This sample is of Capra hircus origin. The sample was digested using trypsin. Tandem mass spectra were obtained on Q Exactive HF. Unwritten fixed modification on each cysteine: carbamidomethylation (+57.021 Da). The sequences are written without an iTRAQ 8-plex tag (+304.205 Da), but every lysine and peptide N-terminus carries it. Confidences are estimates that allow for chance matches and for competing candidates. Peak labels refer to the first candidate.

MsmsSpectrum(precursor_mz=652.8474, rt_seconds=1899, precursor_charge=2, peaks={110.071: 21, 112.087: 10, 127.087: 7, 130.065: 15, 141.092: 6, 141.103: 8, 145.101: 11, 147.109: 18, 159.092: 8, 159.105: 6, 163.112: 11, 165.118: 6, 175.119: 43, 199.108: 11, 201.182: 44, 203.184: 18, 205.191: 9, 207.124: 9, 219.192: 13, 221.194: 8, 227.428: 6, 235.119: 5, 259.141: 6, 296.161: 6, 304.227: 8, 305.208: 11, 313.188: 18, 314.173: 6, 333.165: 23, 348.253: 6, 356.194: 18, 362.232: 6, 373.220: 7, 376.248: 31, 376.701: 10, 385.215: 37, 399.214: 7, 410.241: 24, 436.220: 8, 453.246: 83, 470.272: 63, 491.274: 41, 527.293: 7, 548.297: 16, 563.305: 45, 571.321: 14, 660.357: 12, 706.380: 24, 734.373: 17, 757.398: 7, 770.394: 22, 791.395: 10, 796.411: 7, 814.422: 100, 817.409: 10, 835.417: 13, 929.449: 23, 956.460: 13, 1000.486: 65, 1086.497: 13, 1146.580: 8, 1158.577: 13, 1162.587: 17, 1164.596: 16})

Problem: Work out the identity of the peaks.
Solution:
m/z 175.12: y1 +R
m/z 373.22: y3 +PT
m/z 470.27: y4 +P
m/z 571.32: y5 +T
m/z 757.40: y6 +W
m/z 814.42: y7 +G
m/z 929.45: y8 +D
m/z 376.25: b1 +A
m/z 491.27: b2 +D
m/z 548.30: b3 +G
m/z 734.37: b4 +W
m/z 835.42: b5 +T
m/z 259.14: y2-NH3
m/z 356.19: y3-NH3
m/z 453.25: y4-NH3
m/z 796.41: y7-H2O
m/z 817.41: b5-H2O
m/z 348.25: a1
m/z 706.38: a4
m/z 199.11: int(TP)
m/z 296.16: int(TPP)
m/z 112.09: imm(R-NH3)
m/z 159.09: imm(W)

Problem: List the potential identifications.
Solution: {"ADGWTPPTR": "99%"}

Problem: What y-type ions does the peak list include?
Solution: y1, y3, y4, y5, y6, y7 and y8.